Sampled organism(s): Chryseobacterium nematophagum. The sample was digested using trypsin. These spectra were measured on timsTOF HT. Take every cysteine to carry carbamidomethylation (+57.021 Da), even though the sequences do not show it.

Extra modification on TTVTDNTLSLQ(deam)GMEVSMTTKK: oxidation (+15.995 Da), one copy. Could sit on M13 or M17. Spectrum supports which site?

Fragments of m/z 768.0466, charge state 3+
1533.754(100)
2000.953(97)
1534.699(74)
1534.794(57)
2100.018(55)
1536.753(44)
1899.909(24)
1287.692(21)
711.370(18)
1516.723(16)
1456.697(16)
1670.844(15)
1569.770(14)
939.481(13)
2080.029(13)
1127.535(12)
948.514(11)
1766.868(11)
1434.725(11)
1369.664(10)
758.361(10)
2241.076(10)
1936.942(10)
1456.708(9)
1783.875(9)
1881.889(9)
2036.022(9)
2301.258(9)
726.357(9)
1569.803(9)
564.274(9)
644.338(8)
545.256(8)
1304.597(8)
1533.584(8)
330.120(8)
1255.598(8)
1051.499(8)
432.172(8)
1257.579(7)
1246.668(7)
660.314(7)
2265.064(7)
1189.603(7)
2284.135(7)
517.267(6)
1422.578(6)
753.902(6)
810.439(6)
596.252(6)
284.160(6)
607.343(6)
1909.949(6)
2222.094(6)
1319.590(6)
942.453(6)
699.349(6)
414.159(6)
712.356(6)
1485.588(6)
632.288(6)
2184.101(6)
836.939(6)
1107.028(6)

M17 is the site: TTVTDNTLSLQ(deam)GMEVSM(ox)TTKK. The fragment evidence, y6 at 711.370, y7 at 810.439 and y8 at 939.481, agrees with M17 but not with M13.

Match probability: 0.85
Interpreted peaks: 284.160 = b3-H2O | 432.172 = int. TDNT | 564.274 = y10²⁺ | 632.288 = b6 | 711.370 = y6 | 810.439 = y7 | 939.481 = y8 | 1127.535 = y10 | 1369.664 = y12 | 1456.697 = y13 | 1569.770 = y14 | 1670.844 = y15 | 1766.868 = y16-H2O | 1881.889 = y17-H2O | 1899.909 = y17 | 1936.942 = y18-CH4SO | 2000.953 = y18 | 2036.022 = y19-CH4SO | 2100.018 = y19